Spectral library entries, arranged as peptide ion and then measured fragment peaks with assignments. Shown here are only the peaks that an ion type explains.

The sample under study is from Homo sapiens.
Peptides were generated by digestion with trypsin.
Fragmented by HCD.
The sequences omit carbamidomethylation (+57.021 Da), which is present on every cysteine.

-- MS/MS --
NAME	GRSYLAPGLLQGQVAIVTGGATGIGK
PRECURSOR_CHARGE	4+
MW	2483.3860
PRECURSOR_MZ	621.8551
mass/charge	relative abundance	assignment
761.417	100.00	y9+
648.348	96.88	b6+
660.368	84.38	y8+
802.420	50.59	b8+
915.504	46.46	b9+
147.113	40.14	y1+
860.485	39.40	y10+
129.103	30.81	y1-H2O+
603.346	26.68	y7+
101.071	24.28	imm(Q)
130.087	22.08	y1-NH3+
756.419	22.06	b15++
671.362	21.03	b13++
201.124	19.63	int. VT
577.307	19.42	b5+
136.076	17.59	imm(Y)
458.255	17.44	b9++
186.088	16.96	int. QG
381.210	16.85	y9++
475.288	16.00	y5+
204.134	15.69	y2+
1028.596	15.26	b10+
720.901	8.87	b14++
129.066	8.84	int. GA
887.513	8.40	a9+
509.308	8.31	int. PGLLQ
268.165	8.22	int. PGL
1044.598	7.97	y12+
401.713	7.78	b8++
155.082	7.64	int. PG
159.077	6.76	int. TG
374.242	6.70	y4+
173.129	6.37	int. VT-CO
549.311	5.87	a5+
356.192	5.80	int. GQVA
413.216	5.53	int. QGQV
285.155	5.49	int. GQV
216.098	5.47	int. TGG
317.219	4.91	y3+
284.194	4.64	int. GLL
P(correct): 0.99

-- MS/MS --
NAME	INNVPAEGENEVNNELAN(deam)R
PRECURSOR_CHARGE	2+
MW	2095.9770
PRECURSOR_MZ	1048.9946
mass/charge	relative abundance	assignment
1656.745	100.00	y15+
342.176	48.90	b3+
828.875	33.89	y15++
228.134	23.14	b2+
413.250	19.35	a4+
441.245	17.87	b4+
1359.612	15.70	y12+
831.391	8.45	y7+
1639.717	7.26	y15-NH3+
328.161	6.60	int. NNV
1173.555	6.43	y10+
930.461	6.01	y8+
175.119	5.90	y1+
186.123	5.87	int. NV-CO
1488.649	5.62	y13+
820.366	5.24	y15-NH3++
229.093	5.22	int. NN
361.182	4.84	y3+
878.413	4.43	y16++
474.268	4.03	y4+
717.349	3.72	y6+
1559.696	3.72	y14+
325.149	3.54	b3-NH3+
1059.500	3.45	y9+
819.876	3.32	y15-H2O++
298.139	3.01	int. PAE
1302.588	2.90	y11+
738.377	2.60	b7+
424.215	2.57	b4-NH3+
1638.735	2.45	y15-H2O+
211.107	2.35	b2-NH3+
1040.477	2.25	parent-NH3++
1755.823	2.22	y16+
214.119	2.19	int. NV
484.203	2.06	int. PAEGE
169.097	1.97	int. PA
290.145	1.96	y2+
314.182	1.81	a3+
603.311	1.67	y5+
1167.542	1.59	b11+
141.102	1.52	int. PA-CO
1038.496	1.34	b10+
924.438	1.29	b9+
1471.650	1.25	y13-NH3+
355.159	1.05	int. PAEG
P(correct): 0.99

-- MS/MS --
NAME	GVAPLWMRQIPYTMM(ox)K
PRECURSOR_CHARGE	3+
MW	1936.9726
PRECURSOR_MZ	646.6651
mass/charge	relative abundance	assignment
129.103	100.00	a2+
157.097	77.83	b2+
786.352	55.22	y6+
183.149	38.77	int. PL-CO
750.864	33.54	y11++
855.932	33.50	y13++
824.434	29.76	y13-CH4SO++ isotope
136.076	28.39	imm(Y)
211.144	26.90	int. PL
807.405	25.66	y12++
147.113	24.61	y1+
823.929	24.57	y13-CH4SO++
722.351	24.41	y6-CH4SO+
891.945	21.29	y14++ isotope
228.134	18.73	b3+
718.860	18.23	y11-CH4SO++
570.956	16.69	y13+++
393.680	14.58	y6++
891.447	14.54	y14++
130.086	14.36	y1-NH3+
294.148	12.84	y2+
159.091	12.07	imm(W)
141.102	11.88	int. AP-CO
169.098	11.24	int. AP
812.422	9.82	int. PLWMRQ
143.118	9.05	int. VA-CO
101.072	8.20	imm(Q)
425.188	8.13	y3+
775.400	7.12	y12-CH4SO++
526.237	6.68	y4+
230.151	6.45	y2-CH4SO+
104.053	6.39	imm(M)
171.113	4.13	int. VA
689.299	3.94	y5+
625.303	3.91	y5-CH4SO+
657.822	2.61	y10++
P(correct): 0.95